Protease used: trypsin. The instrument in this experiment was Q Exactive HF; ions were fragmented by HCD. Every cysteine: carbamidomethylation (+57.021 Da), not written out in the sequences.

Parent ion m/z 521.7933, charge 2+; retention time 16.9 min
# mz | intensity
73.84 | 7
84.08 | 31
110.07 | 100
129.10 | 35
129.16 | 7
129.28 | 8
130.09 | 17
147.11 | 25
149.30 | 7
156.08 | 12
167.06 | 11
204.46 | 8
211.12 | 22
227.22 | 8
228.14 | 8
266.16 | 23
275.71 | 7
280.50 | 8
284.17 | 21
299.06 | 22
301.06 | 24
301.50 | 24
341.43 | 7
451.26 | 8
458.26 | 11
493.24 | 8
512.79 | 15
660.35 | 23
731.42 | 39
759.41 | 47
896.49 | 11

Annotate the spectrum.
| m/z | ion |
|---|---|
| 84.08 | Imm-K-NH3 |
| 110.07 | Imm-H |
| 129.10 | y1-H2O |
| 130.09 | y1-NH3 |
| 147.11 | y1 |
| 211.12 | b2-NH3 |
| 228.14 | b2 |
| 266.16 | y2-H2O |
| 284.17 | y2 |
| 512.79 | p-H2O 2+ |
| 660.35 | b6 |
| 731.42 | a7 |
| 759.41 | b7 |

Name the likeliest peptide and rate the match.
ARPTAYVHK (confidence 99%)